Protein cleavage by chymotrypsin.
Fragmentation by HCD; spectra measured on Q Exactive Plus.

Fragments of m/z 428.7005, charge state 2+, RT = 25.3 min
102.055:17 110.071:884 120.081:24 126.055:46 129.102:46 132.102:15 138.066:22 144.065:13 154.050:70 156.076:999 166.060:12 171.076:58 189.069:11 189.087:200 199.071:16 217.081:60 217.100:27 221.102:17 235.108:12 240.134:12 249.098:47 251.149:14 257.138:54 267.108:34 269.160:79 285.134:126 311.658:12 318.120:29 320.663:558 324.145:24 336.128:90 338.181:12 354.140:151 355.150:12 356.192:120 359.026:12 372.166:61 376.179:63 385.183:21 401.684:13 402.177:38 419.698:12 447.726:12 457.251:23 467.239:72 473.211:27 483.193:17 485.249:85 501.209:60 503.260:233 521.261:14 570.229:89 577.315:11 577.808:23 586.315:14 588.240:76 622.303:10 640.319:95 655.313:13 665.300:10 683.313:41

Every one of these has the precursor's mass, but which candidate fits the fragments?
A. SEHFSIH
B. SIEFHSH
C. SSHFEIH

(A)
b and y ions with a match: 11 for A, 2 for B and 4 for C.

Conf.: 99%
Interpreted peaks: 102.055 [immonium E]; 110.071 [immonium H]; 120.081 [immonium F]; 138.066 [y1-18]; 156.076 [y1]; 189.087 [a2]; 199.071 [b2-18]; 217.081 [b2]; 235.108 [int. FS]; 249.098 [int. EH-18]; 251.149 [y2-18]; 257.138 [int. HF-28]; 267.108 [int. EH]; 269.160 [y2]; 285.134 [int. HF]; 311.658 [y5-18^2]; 320.663 [y5^2]; 336.128 [b3-18]; 338.181 [y3-18]; 354.140 [b3]; 356.192 [y3]; 372.166 [int. HFS]; 376.179 [y6-18^2]; 385.183 [y6^2]; 419.698 [parent-18^2]; 473.211 [a4]; 483.193 [b4-18]; 485.249 [y4-18]; 501.209 [b4]; 503.260 [y4]; 570.229 [b5-18]; 588.240 [b5]; 622.303 [y5-18]; 640.319 [y5]; 683.313 [b6-18]